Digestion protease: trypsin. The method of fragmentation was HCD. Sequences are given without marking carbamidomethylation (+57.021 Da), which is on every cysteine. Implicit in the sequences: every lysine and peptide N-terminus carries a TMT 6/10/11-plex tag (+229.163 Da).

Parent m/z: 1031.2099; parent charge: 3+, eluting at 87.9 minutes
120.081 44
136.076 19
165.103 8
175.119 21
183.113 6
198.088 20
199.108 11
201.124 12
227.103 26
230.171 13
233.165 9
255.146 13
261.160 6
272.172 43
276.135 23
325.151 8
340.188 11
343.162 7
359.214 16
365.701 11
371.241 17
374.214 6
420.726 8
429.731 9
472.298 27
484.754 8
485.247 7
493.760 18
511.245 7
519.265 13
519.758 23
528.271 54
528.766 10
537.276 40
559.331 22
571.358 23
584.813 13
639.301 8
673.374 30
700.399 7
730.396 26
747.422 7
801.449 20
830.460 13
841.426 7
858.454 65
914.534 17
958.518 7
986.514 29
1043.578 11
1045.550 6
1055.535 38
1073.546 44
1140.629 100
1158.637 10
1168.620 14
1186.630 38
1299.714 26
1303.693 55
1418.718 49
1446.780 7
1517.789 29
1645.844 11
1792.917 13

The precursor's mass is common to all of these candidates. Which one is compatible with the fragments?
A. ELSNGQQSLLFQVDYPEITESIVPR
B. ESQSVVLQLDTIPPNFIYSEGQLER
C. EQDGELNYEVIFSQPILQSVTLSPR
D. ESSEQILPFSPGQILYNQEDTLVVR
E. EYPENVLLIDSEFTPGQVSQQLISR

A, sequence ELSNGQQSLLFQVDYPEITESIVPR.

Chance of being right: 0.99
Annotation: 175.119: y1 | 272.172: y2 | 371.241: y3 | 571.358: y5 | 700.399: y6 | 801.449: y7 | 914.534: y8 | 1043.578: y9 | 1140.629: y10 | 1303.693: y11 | 1418.718: y12 | 1517.789: y13 | 1645.844: y14 | 1792.917: y15 | 359.214: b1 | 472.298: b2 | 559.331: b3 | 673.374: b4 | 730.396: b5 | 858.454: b6 | 986.514: b7 | 1073.546: b8 | 1186.630: b9 | 1299.714: b10 | 1446.780: b11 | 255.146: y2-17 | 841.426: b6-17 | 1055.535: b8-18 | 1168.620: b9-18 | 830.460: a6 | 958.518: a7 | 1045.550: a8 | 1158.637: a9 | 183.113: int LS-18 | 199.108: int PE-28 | 201.124: int LS | 227.103: int PE | 233.165: int LF-28 | 261.160: int LF | 276.135: int FQ | 340.188: int PEI | 343.162: int QVD | 120.081: F immonium | 136.076: Y immonium | 230.171: tag ion